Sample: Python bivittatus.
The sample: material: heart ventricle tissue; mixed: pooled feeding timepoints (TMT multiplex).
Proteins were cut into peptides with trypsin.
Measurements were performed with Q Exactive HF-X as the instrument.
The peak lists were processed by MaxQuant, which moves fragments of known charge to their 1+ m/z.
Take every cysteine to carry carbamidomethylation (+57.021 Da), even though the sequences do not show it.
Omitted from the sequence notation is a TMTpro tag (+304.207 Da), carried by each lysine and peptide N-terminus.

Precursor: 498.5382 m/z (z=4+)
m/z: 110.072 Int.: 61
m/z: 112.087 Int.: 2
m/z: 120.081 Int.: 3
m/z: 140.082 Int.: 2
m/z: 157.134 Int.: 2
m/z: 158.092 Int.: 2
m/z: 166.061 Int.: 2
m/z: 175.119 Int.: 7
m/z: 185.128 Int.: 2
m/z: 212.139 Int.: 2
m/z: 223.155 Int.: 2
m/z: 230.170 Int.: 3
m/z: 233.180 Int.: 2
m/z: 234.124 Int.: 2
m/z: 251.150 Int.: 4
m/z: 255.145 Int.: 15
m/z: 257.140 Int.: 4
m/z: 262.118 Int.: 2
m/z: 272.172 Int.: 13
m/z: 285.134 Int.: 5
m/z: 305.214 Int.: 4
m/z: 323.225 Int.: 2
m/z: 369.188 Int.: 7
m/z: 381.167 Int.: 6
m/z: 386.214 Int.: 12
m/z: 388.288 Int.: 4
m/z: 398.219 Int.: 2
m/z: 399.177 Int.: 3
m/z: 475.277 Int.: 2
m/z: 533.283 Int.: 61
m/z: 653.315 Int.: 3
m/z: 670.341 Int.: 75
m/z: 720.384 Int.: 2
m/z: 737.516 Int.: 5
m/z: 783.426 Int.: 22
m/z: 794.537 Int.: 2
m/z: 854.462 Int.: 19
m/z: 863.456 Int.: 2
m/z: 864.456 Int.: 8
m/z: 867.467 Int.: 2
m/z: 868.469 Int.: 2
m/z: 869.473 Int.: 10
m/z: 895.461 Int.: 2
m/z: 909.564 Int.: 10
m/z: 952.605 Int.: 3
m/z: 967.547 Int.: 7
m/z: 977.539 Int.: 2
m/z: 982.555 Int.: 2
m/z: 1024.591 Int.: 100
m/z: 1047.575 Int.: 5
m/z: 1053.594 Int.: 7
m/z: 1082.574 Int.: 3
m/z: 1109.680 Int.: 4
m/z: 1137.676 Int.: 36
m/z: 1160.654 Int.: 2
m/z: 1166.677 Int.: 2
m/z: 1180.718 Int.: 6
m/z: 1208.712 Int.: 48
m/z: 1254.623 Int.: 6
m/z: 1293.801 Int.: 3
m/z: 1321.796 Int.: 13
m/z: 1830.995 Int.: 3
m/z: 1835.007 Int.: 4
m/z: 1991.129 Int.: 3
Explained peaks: y1 = 175.12; y2 = 272.17; y3 = 386.21; y4 = 533.28; y5 = 670.34; y6 = 783.43; y7 = 854.46; y8 = 967.55; y9 = 1082.57; y11 = 1254.62; b1 = 737.52; b2 = 794.54; b3 = 909.56; b4 = 1024.59; b5 = 1137.68; b6 = 1208.71; b7 = 1321.80; y1-17 = 158.09; y2-17 = 255.15; y3-17 = 369.19; y5-17 = 653.32; a5 = 1109.68; a6 = 1180.72; a7 = 1293.80; precursor = 1991.13; internal IA-28 = 157.13; internal IA = 185.13; internal LH-28 = 223.16; internal FN-28 = 234.12; internal LH = 251.15; internal HF-28 = 257.14; internal FN = 262.12; internal HF = 285.13; internal LHF = 398.22; internal HFN = 399.18; imm. H = 110.07; imm. R-17 = 112.09; imm. F = 120.08; cleaved tag = 305.21
Proposed peptides:
* KGDDIALHFNPR: 0.99
PTMs: only the fixed ones
Elemental formula: C77[13C]14H145N21[15N]4O24
Monoisotopic mass: 1990.1245 Da
Error: -0.4 ppm
Cleavages seen: 11 of 11
Protein: Galectin (LGALS3, A0A9F2KVQ0)
Position in protein: 178-189